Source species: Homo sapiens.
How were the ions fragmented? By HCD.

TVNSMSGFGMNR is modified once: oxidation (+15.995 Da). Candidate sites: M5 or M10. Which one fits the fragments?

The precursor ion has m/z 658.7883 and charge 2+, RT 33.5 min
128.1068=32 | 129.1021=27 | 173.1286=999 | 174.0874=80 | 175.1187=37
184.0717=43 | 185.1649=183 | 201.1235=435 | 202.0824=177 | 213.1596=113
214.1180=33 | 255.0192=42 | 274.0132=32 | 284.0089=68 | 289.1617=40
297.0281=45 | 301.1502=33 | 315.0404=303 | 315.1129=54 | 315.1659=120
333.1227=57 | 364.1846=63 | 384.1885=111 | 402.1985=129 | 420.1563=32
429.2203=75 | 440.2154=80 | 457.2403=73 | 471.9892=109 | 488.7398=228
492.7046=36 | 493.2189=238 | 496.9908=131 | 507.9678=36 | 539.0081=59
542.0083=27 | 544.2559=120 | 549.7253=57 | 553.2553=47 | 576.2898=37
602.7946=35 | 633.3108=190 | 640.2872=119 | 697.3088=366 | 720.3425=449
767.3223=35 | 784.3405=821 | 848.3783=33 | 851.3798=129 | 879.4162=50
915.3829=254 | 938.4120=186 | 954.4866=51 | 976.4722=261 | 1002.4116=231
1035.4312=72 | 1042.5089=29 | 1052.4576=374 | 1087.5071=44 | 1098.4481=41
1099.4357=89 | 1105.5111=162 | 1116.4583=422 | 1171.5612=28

The modification is assigned to M10: TVNSMSGFGM[Oxidation]NR. The modification must be on M10, not on M5, to fit y4 at 493.2189, y6 at 697.3088 and y7 at 784.3405.

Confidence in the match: confident, 99%
Fragment annotation:
173.1286 a2
174.0874 NS-CO internal
175.1187 y1
184.0717 NS-H2O internal
201.1235 b2
202.0824 NS internal
214.1180 VN internal
289.1617 y2
301.1502 VNS internal
315.1129 NSM-H2O internal
315.1659 b3
333.1227 NSM internal
384.1885 b4-H2O
402.1985 b4
420.1563 NSMS internal
429.2203 y4-CH4SO
492.7046 y9-H2O++
493.2189 y4
549.7253 y10-H2O++
576.2898 y5-CH4SO
633.3108 y6-CH4SO
640.2872 y5
697.3088 y6
720.3425 y7-CH4SO
784.3405 y7
851.3798 y8-CH4SO
915.3829 y8
938.4120 y9-CH4SO
1002.4116 y9
1052.4576 y10-CH4SO
1098.4481 y10-H2O
1099.4357 y10-NH3
1116.4583 y10